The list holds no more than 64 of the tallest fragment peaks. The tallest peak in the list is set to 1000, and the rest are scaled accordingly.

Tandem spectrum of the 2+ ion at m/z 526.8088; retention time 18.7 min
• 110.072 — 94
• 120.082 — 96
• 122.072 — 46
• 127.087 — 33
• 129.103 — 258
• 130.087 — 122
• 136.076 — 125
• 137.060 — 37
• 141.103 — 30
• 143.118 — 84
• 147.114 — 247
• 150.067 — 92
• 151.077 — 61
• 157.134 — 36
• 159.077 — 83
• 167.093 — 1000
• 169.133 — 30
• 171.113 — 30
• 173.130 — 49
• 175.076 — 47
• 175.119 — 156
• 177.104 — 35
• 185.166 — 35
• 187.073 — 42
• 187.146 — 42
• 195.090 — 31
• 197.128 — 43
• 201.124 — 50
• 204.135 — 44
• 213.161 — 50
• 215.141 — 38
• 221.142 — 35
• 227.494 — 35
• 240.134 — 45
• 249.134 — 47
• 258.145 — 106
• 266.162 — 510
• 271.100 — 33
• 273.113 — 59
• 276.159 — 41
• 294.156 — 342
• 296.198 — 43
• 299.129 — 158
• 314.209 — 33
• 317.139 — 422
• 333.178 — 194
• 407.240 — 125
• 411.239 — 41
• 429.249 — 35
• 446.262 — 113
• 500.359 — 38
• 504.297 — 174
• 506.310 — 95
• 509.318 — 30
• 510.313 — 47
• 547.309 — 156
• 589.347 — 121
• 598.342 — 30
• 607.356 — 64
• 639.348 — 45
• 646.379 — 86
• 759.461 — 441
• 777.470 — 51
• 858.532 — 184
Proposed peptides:
* [+57.0215]-HVLVTLGEK (about even)
* H[+57.0215]VLVTLGEK (less likely)
These differ only in where the modification sits.
Source protein: Myosin light polypeptide 6 (MYL6, P60660)
Neutral mass: 1051.603 Da
Annotated peaks (top candidate): imm. H (110.072); y1-H2O (129.103); y1-NH3 (130.087); int. LG-CO (143.118); y1 (147.114); int. GE-CO (159.077); a1 (167.093); int. LG (171.113); int. VT-CO (173.130); int. VL-CO (185.166); int. GE (187.073); int. TL-CO (187.146); b1 (195.090); int. TL-H2O (197.128); int. VT (201.124); int. VL (213.161); int. TL (215.141); y2-H2O (258.145); a2 (266.162); y2 (276.159); b2 (294.156); int. LVT-H2O (296.198); int. LVT (314.209); y3 (333.178); b3 (407.240); y4 (446.262); b4 (506.310); y5 (547.309); b5-H2O (589.347); b5 (607.356); y6 (646.379); y7 (759.461); b7 (777.470); y8 (858.532)

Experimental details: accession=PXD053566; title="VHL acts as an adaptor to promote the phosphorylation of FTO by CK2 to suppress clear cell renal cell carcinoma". Organism of origin: Homo sapiens. Cleavage enzyme: trypsin. The instrument in this experiment was Q Exactive HF; ions were fragmented by HCD.